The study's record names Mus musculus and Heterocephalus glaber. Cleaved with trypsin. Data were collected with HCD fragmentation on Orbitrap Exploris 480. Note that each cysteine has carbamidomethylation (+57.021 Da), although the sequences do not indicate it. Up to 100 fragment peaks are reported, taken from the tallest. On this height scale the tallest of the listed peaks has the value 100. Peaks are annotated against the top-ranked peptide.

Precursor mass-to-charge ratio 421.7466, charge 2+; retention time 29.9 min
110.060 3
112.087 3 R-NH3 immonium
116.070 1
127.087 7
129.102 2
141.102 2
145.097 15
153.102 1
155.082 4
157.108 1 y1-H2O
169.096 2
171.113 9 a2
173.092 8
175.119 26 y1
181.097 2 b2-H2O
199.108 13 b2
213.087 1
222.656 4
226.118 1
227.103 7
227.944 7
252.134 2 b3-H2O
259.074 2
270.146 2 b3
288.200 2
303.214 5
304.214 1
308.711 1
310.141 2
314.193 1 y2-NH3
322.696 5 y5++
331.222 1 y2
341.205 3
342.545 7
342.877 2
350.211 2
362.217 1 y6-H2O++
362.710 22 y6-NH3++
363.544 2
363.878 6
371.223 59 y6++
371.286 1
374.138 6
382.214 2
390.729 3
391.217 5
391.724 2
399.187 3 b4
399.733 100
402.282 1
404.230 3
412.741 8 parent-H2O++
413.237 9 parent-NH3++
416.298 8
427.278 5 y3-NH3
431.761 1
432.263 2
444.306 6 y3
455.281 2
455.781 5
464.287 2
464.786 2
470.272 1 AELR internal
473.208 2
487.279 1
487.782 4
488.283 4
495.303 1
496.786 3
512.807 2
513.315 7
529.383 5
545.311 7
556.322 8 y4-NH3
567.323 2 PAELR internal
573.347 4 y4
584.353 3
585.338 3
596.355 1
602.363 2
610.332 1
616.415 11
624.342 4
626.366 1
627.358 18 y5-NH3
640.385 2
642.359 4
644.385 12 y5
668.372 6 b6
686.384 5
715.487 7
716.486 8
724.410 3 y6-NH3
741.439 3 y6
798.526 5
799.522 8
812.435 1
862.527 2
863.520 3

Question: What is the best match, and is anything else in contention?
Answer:
- TPAELRR (secure, 99%)

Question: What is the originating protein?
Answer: Membrane-associated progesterone receptor component 1 (Pgrmc1, O55022, Mus musculus), residues 74 to 80 (not unique: other genes encoding it, 1).